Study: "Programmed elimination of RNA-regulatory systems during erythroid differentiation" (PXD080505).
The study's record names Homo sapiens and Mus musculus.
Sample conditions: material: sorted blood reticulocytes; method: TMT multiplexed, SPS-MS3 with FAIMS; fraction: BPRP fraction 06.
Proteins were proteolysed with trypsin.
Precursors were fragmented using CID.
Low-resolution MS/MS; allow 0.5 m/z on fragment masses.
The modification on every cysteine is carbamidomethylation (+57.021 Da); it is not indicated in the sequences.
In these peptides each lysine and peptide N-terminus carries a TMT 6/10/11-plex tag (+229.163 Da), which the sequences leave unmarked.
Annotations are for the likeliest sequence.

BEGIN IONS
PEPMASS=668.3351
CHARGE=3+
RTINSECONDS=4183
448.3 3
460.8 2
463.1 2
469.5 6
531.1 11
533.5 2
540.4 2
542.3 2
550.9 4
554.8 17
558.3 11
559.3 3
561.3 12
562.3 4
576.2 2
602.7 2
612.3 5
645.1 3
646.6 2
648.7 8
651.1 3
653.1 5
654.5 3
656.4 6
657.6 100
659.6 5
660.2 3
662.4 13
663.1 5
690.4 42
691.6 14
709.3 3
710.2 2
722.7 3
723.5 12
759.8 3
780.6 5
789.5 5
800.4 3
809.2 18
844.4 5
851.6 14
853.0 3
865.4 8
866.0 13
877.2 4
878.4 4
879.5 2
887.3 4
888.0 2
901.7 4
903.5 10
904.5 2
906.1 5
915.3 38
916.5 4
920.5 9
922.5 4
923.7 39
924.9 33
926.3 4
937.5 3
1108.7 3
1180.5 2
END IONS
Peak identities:
  448.3 b2
  540.4 y5-H2O
  550.9 y9++
  558.3 y5
  559.3 y5 isotope
  561.3 b3
  562.3 b3 isotope
  648.7 y11-H2O++ or y11-NH3++
  657.6 y11++
  690.4 b4
  709.3 y6
  723.5 b10++
  789.5 b5
  809.2 b12++
  865.4 b13++
  903.5 b6
  904.5 b6 isotope
  915.3 b14++
  920.5 y8-NH3
  937.5 y8
Assignment: SMLEVNYPMENGIVR + a sodium ion in place of a proton (+21.982 Da) (site open)
Match confidence: 0.90